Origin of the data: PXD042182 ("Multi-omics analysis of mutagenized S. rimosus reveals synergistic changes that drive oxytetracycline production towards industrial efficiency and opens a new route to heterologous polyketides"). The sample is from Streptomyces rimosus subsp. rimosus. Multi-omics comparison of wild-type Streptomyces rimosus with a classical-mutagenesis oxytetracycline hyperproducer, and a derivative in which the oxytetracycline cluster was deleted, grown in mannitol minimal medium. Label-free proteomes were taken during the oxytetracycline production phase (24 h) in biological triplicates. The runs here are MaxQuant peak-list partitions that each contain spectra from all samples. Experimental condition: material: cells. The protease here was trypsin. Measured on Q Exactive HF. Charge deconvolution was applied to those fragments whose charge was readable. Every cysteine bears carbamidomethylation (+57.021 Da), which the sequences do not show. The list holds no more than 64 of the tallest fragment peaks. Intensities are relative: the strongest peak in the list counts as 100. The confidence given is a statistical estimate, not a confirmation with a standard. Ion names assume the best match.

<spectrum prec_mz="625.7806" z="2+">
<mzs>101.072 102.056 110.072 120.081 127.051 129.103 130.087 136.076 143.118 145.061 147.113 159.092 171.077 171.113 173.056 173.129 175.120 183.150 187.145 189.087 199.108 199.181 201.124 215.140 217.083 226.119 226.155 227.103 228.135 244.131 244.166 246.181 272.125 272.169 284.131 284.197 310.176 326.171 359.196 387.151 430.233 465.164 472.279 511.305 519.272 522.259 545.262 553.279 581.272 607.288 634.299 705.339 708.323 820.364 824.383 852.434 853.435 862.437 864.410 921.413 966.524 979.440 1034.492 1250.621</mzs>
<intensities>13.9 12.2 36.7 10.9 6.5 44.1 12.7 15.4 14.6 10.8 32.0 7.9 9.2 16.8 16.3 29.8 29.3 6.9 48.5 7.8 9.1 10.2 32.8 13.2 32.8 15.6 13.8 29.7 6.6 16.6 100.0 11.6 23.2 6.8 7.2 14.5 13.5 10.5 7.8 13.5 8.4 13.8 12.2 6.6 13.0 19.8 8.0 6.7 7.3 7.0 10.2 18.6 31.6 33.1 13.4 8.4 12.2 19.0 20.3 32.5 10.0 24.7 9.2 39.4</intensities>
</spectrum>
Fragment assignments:
  147.113 y1+
  244.166 y2+
  359.196 y3+
  430.233 y4+
  545.262 y5+
  708.323 y6+
  864.410 y8+
  979.440 y9+
  173.056 b2+
  272.125 b3+
  387.151 b4+
  129.103 y1-H2O+
  130.087 y1-NH3+
  226.155 y2-H2O+
  145.061 a2+
  244.131 a3+
  465.164 internal YDAD
  136.076 imm Y
First choice: N[Deamidated]GVDGVYDADPK (0.98)
PTMs: deamidation on N1; Theoretical neutral mass: 1249.5463 Da; Mass error: +0.3 ppm; Explained intensity: 36%